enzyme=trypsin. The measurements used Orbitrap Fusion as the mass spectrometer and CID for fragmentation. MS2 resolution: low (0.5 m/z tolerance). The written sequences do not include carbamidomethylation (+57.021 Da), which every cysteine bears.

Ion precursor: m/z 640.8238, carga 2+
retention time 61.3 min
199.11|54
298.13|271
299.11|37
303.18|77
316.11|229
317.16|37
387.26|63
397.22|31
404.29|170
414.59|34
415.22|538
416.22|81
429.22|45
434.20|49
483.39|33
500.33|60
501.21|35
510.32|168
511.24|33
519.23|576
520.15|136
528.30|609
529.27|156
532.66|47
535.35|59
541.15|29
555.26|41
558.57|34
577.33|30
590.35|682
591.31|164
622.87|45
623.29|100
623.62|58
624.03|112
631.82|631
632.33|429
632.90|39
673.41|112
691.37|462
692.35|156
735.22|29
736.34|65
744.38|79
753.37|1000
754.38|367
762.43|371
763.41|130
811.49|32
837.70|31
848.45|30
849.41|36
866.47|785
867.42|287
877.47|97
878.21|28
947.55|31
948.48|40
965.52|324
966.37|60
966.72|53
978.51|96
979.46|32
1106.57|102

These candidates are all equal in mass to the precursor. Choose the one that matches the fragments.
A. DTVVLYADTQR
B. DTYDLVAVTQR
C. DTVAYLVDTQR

A, namely DTVVLYADTQR.

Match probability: 99%
Annotated peaks: 303.18 is y2; 404.29 is y3; 519.23 is y4; 590.35 is y5; 753.37 is y6; 866.47 is y7; 965.52 is y8; 483.39 is y8++; 316.11 is b3; 415.22 is b4; 528.30 is b5; 691.37 is b6; 762.43 is b7; 877.47 is b8; 978.51 is b9; 1106.57 is b10; 736.34 is y6-NH3; 848.45 is y7-H2O; 947.55 is y8-H2O; 948.48 is y8-NH3; 199.11 is b2-H2O; 298.13 is b3-H2O; 397.22 is b4-H2O; 510.32 is b5-H2O; 673.41 is b6-H2O; 744.38 is b7-H2O; 500.33 is a5; 631.82 is precursor-H2O++; 416.22 is b4 13C; 511.24 is b5-H2O 13C; 520.15 is y4 13C; 529.27 is b5 13C; 591.31 is y5 13C; 692.35 is b6 13C; 754.38 is y6 13C; 763.41 is b7 13C; 867.42 is y7 13C; 966.37 is y8 13C; 979.46 is b9 13C